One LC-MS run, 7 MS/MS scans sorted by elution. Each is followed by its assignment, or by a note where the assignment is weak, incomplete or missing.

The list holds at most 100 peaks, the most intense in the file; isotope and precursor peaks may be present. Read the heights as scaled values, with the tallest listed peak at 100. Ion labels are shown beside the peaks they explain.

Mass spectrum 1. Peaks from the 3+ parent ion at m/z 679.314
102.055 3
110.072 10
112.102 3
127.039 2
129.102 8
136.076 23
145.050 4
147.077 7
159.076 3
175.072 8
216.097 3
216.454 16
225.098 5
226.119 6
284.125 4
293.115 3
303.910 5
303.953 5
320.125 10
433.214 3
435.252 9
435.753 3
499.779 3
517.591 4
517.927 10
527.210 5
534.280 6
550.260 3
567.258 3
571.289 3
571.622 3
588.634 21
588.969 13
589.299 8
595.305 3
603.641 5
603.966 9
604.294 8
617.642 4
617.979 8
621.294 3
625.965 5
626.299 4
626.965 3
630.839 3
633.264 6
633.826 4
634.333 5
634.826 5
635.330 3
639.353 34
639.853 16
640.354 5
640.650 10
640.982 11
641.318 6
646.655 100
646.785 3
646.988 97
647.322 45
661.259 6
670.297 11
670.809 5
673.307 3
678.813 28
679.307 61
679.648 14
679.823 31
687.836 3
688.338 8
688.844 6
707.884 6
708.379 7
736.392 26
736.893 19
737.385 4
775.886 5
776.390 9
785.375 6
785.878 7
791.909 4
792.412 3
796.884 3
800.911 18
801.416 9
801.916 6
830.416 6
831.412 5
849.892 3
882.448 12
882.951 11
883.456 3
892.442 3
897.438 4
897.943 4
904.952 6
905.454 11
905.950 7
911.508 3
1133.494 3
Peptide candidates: none found
Measured neutral mass: 2034.920 Da

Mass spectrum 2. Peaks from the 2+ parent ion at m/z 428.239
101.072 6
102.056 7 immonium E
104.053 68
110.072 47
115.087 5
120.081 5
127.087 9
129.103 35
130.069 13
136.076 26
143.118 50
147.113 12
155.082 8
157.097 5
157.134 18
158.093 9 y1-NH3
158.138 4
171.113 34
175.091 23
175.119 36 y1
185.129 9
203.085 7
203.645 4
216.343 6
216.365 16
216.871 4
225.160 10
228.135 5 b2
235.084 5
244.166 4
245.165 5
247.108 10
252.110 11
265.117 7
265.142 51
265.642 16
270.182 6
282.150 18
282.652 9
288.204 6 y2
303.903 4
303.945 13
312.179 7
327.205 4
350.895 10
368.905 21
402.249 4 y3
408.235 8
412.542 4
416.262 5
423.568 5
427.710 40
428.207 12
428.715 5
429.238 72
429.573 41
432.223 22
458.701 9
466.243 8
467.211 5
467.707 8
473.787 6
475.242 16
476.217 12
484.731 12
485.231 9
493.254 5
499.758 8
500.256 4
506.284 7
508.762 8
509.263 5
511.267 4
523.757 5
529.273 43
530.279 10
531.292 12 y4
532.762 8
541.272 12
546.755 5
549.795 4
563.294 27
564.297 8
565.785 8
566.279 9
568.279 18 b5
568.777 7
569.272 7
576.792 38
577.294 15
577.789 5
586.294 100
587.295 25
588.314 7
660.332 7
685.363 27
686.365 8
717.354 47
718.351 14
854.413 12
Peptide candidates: {"NLPENLR": "65%", "anything else": "35%"}
Measured neutral mass: 854.463 Da

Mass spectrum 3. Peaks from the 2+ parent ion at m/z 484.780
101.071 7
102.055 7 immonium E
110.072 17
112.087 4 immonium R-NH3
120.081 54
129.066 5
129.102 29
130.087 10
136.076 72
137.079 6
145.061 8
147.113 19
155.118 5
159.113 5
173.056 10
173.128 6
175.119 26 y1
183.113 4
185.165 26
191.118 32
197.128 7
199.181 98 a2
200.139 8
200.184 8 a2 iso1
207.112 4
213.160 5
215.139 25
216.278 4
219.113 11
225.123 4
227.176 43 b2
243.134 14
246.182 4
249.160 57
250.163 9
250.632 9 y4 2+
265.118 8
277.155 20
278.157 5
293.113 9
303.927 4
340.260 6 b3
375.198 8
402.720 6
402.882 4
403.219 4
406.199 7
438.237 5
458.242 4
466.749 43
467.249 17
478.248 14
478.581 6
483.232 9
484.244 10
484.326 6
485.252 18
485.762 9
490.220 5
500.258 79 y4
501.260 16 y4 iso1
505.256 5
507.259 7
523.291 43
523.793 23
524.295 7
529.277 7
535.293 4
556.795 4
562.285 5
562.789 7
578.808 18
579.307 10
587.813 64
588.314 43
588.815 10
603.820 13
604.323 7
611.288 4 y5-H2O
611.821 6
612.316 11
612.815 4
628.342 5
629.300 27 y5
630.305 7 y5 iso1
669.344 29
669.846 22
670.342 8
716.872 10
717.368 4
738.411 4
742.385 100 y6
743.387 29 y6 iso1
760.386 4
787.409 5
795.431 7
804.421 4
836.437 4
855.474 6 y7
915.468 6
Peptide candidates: {"LILEPNNR": "70%", "anything else": "30%"}
Measured neutral mass: 967.545 Da

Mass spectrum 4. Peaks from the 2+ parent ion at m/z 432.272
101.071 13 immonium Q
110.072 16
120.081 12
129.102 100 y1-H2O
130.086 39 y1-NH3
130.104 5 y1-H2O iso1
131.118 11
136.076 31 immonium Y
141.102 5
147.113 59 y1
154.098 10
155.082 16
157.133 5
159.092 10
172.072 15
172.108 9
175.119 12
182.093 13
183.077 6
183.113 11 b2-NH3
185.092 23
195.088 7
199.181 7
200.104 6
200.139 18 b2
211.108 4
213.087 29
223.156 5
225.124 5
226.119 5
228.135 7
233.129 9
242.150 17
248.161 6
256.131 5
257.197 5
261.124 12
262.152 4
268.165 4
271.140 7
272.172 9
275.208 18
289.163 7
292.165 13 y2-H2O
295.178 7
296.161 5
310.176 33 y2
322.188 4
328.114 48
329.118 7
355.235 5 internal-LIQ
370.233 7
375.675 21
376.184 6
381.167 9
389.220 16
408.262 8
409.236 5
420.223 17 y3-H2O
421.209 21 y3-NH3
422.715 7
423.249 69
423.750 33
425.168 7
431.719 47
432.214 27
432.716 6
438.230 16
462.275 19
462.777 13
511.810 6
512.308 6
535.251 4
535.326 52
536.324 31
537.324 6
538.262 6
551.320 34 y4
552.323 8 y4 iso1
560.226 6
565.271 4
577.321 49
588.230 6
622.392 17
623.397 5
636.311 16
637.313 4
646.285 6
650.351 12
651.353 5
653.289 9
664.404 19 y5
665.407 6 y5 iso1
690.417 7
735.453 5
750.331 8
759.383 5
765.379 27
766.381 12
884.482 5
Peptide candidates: {"KALIQYK": "45%", "KALIYQK": "20%", "anything else": "35%"}
Measured neutral mass: 862.529 Da

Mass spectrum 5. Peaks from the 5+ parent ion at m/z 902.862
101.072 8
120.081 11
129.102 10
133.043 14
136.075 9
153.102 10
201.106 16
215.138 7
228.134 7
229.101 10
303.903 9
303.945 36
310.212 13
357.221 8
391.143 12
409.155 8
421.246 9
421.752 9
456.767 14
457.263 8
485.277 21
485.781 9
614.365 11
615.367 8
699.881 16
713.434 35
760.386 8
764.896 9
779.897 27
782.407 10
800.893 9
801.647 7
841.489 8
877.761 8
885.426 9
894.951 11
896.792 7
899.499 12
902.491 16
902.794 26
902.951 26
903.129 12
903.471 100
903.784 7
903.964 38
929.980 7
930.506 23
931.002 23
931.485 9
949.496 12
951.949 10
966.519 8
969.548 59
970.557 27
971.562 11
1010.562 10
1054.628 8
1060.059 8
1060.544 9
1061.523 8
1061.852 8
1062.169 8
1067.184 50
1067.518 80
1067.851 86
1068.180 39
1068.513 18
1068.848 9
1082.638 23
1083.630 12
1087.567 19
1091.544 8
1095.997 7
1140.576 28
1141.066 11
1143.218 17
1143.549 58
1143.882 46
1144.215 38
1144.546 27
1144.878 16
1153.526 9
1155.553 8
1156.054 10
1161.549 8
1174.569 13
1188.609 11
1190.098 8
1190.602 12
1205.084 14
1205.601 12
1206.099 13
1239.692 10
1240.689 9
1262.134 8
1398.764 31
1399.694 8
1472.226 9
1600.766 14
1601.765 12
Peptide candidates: unknown
Measured neutral mass: 4509.274 Da
Several fragments fit a peptide of similar m/z: RVISTGVQAGIPMPC[+57.0215]FTTALSFYDGYRHEMLPANLIQAQR (5+, m/z 902.66): b6 614.37, b7 713.43, b8 841.49, b10 969.55, b11 1082.64

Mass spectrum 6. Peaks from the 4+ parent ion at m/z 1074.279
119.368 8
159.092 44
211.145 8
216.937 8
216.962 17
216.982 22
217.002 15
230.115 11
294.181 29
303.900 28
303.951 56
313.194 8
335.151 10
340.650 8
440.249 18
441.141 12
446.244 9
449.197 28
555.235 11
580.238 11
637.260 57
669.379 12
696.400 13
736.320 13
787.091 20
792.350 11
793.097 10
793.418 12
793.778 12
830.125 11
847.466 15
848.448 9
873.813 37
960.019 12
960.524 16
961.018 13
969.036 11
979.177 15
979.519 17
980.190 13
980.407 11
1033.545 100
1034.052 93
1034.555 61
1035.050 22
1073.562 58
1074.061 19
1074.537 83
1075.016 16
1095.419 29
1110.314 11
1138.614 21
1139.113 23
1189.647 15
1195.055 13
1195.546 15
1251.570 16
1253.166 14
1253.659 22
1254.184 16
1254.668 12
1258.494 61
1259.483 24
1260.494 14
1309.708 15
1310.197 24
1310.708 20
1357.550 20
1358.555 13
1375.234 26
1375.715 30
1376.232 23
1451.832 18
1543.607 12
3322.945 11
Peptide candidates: no peptide assigned
Measured neutral mass: 4293.087 Da

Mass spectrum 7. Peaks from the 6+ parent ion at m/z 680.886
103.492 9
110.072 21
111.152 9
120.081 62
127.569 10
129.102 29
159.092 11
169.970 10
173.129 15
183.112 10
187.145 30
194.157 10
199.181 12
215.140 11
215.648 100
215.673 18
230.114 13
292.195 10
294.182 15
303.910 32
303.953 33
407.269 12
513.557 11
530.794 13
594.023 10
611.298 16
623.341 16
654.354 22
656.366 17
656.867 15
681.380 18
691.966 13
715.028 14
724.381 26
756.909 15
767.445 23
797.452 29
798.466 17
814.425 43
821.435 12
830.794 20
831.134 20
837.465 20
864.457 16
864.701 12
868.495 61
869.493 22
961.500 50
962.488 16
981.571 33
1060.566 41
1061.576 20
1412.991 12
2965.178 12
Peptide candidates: not identified
Measured neutral mass: 4079.272 Da
Several fragments fit a peptide of similar m/z: KLEQDTVFVLANYILFK (3+, m/z 681.05): y2 294.18, y3 407.27, y6 797.45, b7 814.43, y7 868.50, b8 961.50, y8 981.57, b9 1060.57

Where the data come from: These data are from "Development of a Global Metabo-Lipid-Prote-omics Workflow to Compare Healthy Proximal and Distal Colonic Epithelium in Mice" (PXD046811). Species of origin: Mus musculus. Experimental condition: genotype: wild type; health: healthy. The proteins were cleaved with trypsin. Spectra were acquired by HCD fragmentation; the instrument was Q Exactive HF-X.